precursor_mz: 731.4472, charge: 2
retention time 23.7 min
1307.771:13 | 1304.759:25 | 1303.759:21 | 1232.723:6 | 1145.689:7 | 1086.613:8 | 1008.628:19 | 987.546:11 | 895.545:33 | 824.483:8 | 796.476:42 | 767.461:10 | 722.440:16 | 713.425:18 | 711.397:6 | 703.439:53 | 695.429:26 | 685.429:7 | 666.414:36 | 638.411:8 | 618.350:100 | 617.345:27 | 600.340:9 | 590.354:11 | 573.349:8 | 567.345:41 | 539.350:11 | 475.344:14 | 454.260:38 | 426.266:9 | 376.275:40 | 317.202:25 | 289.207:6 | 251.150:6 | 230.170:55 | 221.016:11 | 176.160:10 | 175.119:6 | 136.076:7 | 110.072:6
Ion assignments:
- 376.275: y1+ +K(tmt)
- 475.344: y2+ +V
- 638.411: y3+ +Y
- 695.429: y4+ +G
- 796.476: y5+ +T
- 895.545: y6+ +V
- 1008.628: y7+ +L
- 1145.689: y8+ +H
- 573.349: y8++
- 317.202: b1+ +(tmt)-S
- 454.260: b2+ +H
- 567.345: b3+ +L
- 666.414: b4+ +V
- 767.461: b5+ +T
- 824.483: b6+ +G
- 987.546: b7+ +Y
- 1086.613: b8+ +V
- 289.207: a1+
- 426.266: a2+
- 539.350: a3+
- 722.440: prec-H2O++
- 251.150: HL internal
- 110.072: imm H
- 136.076: imm Y
- 230.170: tag ion
Suggested sequence: (tmt)-SHLVTGYVK(tmt)
Estimated confidence: 99%
Could also be: none found
Modified residues: a TMT 6/10/11-plex tag on the N-terminus and a TMT 6/10/11-plex tag on K9; Calculated mass: 1460.8757 Da; Precursor error: +2.8 ppm; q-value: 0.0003; Neutral mass: 1460.880 Da; Termini: one end was not made by the enzyme; Order not fixed by the main ion series: none

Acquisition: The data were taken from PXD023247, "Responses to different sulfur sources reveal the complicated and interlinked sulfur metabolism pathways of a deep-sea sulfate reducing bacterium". Sampled organism(s): Oceanidesulfovibrio marinus. Experimental condition: run type: fraction series; strain: CS1; material: cells. The digestion used trypsin. Spectra were recorded on Q Exactive Plus using HCD fragmentation.